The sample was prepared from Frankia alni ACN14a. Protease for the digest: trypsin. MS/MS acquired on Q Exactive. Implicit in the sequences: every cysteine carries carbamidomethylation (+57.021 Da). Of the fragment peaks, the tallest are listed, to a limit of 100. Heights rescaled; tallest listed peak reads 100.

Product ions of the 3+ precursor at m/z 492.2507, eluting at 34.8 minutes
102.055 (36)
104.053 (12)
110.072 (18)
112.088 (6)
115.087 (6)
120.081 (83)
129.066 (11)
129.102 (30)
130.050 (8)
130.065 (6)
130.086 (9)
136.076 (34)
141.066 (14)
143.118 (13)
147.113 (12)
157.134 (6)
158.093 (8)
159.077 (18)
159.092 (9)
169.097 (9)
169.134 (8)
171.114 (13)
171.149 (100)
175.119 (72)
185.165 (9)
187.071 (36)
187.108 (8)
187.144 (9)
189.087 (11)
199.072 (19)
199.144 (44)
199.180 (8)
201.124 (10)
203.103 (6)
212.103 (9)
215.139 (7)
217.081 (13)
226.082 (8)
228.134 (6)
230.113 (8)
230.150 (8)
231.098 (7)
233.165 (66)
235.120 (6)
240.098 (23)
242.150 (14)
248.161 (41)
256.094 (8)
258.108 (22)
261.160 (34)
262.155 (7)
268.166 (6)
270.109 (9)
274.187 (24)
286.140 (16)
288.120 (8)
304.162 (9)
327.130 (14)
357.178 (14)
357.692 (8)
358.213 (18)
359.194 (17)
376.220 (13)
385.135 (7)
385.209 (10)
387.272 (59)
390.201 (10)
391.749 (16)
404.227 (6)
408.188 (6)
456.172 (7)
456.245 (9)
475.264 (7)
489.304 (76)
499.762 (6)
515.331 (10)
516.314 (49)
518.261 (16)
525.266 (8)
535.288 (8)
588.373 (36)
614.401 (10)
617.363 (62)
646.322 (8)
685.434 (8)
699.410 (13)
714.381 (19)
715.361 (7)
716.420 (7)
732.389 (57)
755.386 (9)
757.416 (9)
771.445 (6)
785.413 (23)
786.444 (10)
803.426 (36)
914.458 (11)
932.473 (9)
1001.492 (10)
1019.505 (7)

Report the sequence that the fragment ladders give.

The neutral mass calculated from the precursor m/z 492.2507 and charge 3+ is 1473.730 Da.

y series (read from the C-terminus; start 19.018, water plus a proton):
y1 175.119: +156.101 = R
y2 274.187: +99.068 = V
y3 387.272: +113.085 = L/I
y4 516.314: +129.042 = E
y5 617.363: +101.049 = T
y6 732.389: +115.026 = D
y7 803.426: +71.037 = A
y8 932.473: +129.047 = E
y9 1019.505: +87.032 = S
Delta mass, final y ion to intact peptide (MH+): 455.23 = residues left unassigned

b series read N-terminus first; origin at a proton (1.007):
b2 199.144: +198.137 = maybe V + V
b? 385.209: +186.065 = a gap (could be W, or A + D, or E + G, in either order)
b? 456.245: +71.036 = A

What the steps support is [198.137][186.065]ASEADTELVR; they leave the rest open. Each L may be isoleucine.

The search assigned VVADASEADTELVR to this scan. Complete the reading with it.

198.137 = VV (calculated 198.137)
186.065 = AD (calculated 186.064)
The whole peptide comes to 1473.731 Da, against 1473.730 measured.

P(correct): 99%
Annotation:
ion	m/z
imm(E)	102.055
imm(R-NH3)	112.088
y1-NH3	158.093
a2	171.149
y1	175.119
b2	199.144
ADA internal	258.108
ASE-H2O internal	270.109
y2	274.187
VAD internal	286.140
ASE internal	288.120
VADA internal	357.178
y6-H2O^2	357.692
b4	385.209
y3	387.272
b5	456.245
y4	516.314
b6-H2O	525.266
y5	617.363
y6-H2O	714.381
y6-NH3	715.361
y6	732.389
y7-H2O	785.413
y7	803.426
y8-H2O	914.458
y8	932.473
y9-H2O	1001.492
y9	1019.505